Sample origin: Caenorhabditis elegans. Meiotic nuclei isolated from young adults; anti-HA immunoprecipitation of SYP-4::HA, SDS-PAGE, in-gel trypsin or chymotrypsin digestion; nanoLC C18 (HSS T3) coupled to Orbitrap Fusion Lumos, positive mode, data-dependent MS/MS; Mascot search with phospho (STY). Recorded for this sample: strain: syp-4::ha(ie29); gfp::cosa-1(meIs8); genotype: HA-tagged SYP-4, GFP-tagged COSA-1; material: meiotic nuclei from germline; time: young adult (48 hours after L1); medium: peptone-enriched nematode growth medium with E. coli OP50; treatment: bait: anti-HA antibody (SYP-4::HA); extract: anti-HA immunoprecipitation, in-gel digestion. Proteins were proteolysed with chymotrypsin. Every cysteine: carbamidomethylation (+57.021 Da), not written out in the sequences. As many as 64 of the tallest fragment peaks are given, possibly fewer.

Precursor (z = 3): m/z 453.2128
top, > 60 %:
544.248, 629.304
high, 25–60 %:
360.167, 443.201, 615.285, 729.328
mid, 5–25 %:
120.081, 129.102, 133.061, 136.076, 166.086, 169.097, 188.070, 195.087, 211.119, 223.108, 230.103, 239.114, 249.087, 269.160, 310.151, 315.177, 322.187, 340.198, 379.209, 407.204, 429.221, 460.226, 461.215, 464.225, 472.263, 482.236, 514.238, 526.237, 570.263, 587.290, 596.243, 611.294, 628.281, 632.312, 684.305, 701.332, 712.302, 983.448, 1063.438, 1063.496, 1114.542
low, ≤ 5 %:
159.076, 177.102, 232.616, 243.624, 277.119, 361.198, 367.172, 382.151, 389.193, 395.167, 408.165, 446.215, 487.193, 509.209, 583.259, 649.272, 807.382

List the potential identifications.
TGRNDANPATHGF (99%)

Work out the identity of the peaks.
166.09 y1, 223.11 y2, 360.17 y3, 461.22 y4, 629.30 y6, 159.08 b2, 315.18 b3, 429.22 b4, 544.25 b5, 615.29 b6, 729.33 b7, 443.20 y4-H2O, 514.24 y5-H2O, 611.29 y6-H2O, 526.24 b5-H2O, 712.30 b7-NH3, 587.29 a6, 701.33 a7, 169.10 internal-PA, 195.09 internal-HG, 211.12 internal-TH-CO, 239.11 internal-TH, 310.15 internal-ATH, 367.17 internal-ATHG, 407.20 internal-PATH, 464.23 internal-PATHG, 120.08 imm. F

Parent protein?
Probable aconitate hydratase, mitochondrial (aco-2, P34455), residues 474 to 486.

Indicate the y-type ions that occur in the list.
y1, y2, y3, y4 and y6.

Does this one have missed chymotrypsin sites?
None.